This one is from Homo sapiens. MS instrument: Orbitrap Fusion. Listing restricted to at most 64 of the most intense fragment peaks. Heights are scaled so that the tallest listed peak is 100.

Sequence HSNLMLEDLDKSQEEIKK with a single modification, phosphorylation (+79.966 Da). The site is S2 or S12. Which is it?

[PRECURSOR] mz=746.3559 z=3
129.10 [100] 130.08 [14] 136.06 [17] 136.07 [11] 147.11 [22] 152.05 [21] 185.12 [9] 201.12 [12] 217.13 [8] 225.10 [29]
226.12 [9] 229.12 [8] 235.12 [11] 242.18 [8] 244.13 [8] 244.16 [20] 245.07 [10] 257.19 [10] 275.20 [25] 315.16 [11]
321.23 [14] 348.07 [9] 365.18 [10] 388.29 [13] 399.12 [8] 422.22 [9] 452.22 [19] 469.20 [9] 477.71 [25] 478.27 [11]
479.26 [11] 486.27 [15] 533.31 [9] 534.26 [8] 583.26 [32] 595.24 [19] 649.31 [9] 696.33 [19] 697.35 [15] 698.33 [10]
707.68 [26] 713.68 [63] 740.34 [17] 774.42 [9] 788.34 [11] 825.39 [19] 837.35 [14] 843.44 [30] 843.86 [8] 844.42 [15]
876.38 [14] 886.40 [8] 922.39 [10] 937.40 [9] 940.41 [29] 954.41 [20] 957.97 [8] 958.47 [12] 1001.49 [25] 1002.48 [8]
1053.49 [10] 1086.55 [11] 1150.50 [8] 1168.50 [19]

Agreement with b2 at 225.10, b5 at 583.26 and b8 at 940.41 is found for S12 but not for S2. The peptide is HSNLMLEDLDKS(ph)QEEIKK; the site is S12.

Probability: 99%
Explained peaks: 129.10: y1-H2O, 130.08: y1-NH3, 147.11: y1, 201.12: int DL-CO, 225.10: b2, 229.12: int DL, 242.18: int IK, 244.13: int DK, 245.07: int ED, 257.19: y2-H2O, 275.20: y2, 315.16: int SNL, 388.29: y3, 422.22: y7-H3PO4++, 452.22: b4, 486.27: y8-H3PO4++, 583.26: b5, 649.31: y10++, 696.33: b6, 697.35: b6 13C, 713.68: parent-H3PO4+++, 740.34: parent-H2O+++, 774.42: y6, 843.44: y7-H3PO4, 844.42: y14-H3PO4++, 876.38: b15-H3PO4++, 922.39: b8-H2O, 940.41: b8, 1001.49: y17-H3PO4++, 1053.49: b9, 1086.55: y9-H3PO4, 1150.50: b10-H2O, 1168.50: b10